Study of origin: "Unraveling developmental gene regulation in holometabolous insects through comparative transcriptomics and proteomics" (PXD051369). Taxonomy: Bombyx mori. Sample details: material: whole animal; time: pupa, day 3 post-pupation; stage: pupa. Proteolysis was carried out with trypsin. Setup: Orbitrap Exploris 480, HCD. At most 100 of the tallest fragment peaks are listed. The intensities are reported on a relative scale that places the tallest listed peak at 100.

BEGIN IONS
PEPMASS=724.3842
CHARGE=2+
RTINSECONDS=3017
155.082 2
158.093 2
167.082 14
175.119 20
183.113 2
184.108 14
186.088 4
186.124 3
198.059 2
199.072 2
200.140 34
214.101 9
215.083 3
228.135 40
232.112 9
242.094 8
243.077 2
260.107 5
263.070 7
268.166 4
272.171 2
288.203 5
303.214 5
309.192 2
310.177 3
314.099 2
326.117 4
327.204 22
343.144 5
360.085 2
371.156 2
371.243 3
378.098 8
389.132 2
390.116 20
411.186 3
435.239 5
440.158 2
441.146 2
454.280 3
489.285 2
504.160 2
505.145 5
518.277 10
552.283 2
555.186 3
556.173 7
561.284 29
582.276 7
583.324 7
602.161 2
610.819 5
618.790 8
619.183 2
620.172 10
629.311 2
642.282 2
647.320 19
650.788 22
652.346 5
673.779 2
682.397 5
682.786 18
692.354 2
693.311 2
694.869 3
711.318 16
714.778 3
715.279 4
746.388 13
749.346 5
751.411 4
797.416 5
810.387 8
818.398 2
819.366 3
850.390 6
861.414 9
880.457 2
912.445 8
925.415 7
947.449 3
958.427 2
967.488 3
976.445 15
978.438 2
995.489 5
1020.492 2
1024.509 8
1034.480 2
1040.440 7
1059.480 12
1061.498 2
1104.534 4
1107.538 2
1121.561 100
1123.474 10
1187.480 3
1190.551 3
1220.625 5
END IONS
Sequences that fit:
- NLVPGSEVYGEKR (0.99)
Modified residues: none
Elemental formula: C63H102N18O21
Bond coverage: 9 of 12
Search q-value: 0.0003
From protein: rRNA 2'-O-methyltransferase fibrillarin (101742289, A0A8R2AJ05)
Species: Bombyx mori
Labelled peaks:
* 158.093 = y1-NH3
* 175.119 = y1
* 200.140 = a2
* 228.135 = b2
* 303.214 = y2
* 309.192 = b3-H2O
* 310.177 = b3-NH3
* 327.204 = b3
* 371.156 = int(PGSE)
* 552.283 = y10-H2O++
* 561.284 = y10++
* 610.819 = y11++
* 652.346 = y5
* 751.411 = y6
* 880.457 = y7
* 967.488 = y8
* 1024.509 = y9
* 1104.534 = y10-NH3
* 1121.561 = y10
* 1220.625 = y11
Further peaks fit a co-eluting peptide: TKSESGVEFTSGITSNQESGK [z=3] - y7 749.346, y8 850.390, y10 1020.492, y11 1107.538